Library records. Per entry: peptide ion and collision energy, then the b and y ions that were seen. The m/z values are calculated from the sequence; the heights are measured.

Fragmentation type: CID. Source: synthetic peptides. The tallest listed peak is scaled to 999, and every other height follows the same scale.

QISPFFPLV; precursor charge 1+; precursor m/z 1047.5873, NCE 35
- 328.223/118 y3
- 329.182/12 b3
- 426.235/3 b4
- 475.292/200 y4
- 573.303/46 b5
- 622.360/11 y5
- 719.413/794 y6
- 720.372/999 b6
- 806.445/491 y7
- 817.424/54 b7
- 919.529/3 y8
- 930.508/298 b8

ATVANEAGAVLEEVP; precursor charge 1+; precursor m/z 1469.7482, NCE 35
- 457.241/11 b5
- 785.379/6 b9
- 813.435/23 y8
- 884.447/46 b10
- 884.472/46 y9
- 997.531/34 b11
- 1126.574/105 b12
- 1127.558/11 y11
- 1255.616/162 b13
- 1354.685/999 b14

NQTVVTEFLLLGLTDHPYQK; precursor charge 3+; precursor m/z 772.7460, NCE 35
- 219.621/1 y3^2
- 243.109/190 b2
- 268.147/2 y4^2
- 275.171/5 y2
- 336.677/29 y5^2
- 344.156/64 b3
- 394.190/2 y6^2
- 438.235/7 y3
- 443.225/65 b4
- 444.714/27 y7^2
- 501.256/19 y8^2
- 529.767/39 y9^2
- 535.287/114 y4
- 542.293/40 b5
- 586.309/36 y10^2
- 642.851/47 y11^2
- 643.341/25 b6
- 672.346/51 y5
- 699.393/50 y12^2
- 772.927/2 y13^2
- 787.373/33 y6
- 888.421/999 y7
- 919.452/6 b8
- 940.002/68 b17^2
- 1001.505/26 y8
- 1021.533/5 b18^2
- 1032.536/7 b9
- 1058.526/81 y9
- 1145.620/8 b10
- 1171.611/22 y10
- 1258.704/5 b11
- 1284.695/15 y11
- 1315.726/7 b12
- 1397.779/2 y12
- 1428.810/2 b13
- 1529.857/1 b14
- 1644.884/2 b15

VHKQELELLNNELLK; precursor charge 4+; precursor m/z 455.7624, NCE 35
- 147.113/103 y1
- 165.101/2 b4^3
- 183.118/19 b3^2
- 187.144/25 y3^2
- 208.115/6 b5^3
- 237.135/11 b2
- 245.810/16 b6^3
- 247.148/13 b4^2
- 251.665/19 y4^2
- 260.197/231 y2
- 288.824/7 b7^3
- 308.687/106 y5^2
- 326.519/21 b8^3
- 364.213/340 b9^3
- 365.708/168 y6^2
- 368.211/70 b6^2
- 373.281/562 y3
- 402.228/247 b10^3
- 422.250/32 y7^2
- 432.732/91 b7^2
- 440.242/327 b11^3
- 483.256/609 b12^3
- 489.274/999 b8^2
- 502.324/160 y4
- 520.951/442 b13^3
- 545.816/398 b9^2
- 574.325/52 y14^3
- 602.838/165 b10^2
- 616.366/194 y5
- 622.331/3 b5
- 659.859/130 b11^2
- 664.377/14 y11^2
- 724.381/155 b12^2
- 728.406/5 y12^2
- 730.409/255 y6
- 735.415/21 b6
- 780.923/259 b13^2
- 837.465/2 b14^2
- 843.493/3 y7
- 864.457/1 b7
- 956.578/2 y8